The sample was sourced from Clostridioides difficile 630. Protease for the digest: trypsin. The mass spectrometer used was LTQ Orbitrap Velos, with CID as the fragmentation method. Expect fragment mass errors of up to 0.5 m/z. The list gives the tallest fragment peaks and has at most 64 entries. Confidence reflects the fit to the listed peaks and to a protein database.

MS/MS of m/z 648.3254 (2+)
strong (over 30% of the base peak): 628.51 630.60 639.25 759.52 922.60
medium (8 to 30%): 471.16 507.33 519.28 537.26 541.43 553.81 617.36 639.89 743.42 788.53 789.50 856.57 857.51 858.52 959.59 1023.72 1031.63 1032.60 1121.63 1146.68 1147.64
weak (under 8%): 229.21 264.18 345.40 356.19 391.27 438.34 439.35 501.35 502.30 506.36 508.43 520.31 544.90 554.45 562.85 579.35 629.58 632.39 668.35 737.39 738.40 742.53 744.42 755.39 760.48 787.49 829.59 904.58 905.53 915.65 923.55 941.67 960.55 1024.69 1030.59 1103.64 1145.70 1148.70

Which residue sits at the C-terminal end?
R, that is, arginine.

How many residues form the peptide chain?
Residue count: 12.

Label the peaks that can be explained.
345.40,y3
356.19,b4-H2O
519.28,b5-H2O
537.26,b5
541.43,y5
562.85,y10^2
628.51,y6
629.58,y6 isotope
639.25,precursor-H2O^2
668.35,b6
737.39,b7-H2O
742.53,y7-NH3
755.39,b7
759.52,y7
760.48,y7 isotope
904.58,y8-H2O
922.60,y8
1023.72,y9
1024.69,y9 isotope
1103.64,b11-H2O
1121.63,b11

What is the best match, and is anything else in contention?
GNTTYMSPVAVR
ID confidence: confident, 99%

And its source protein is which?
Ferredoxin (CD630_02950, Q18D37), residues 53 to 64.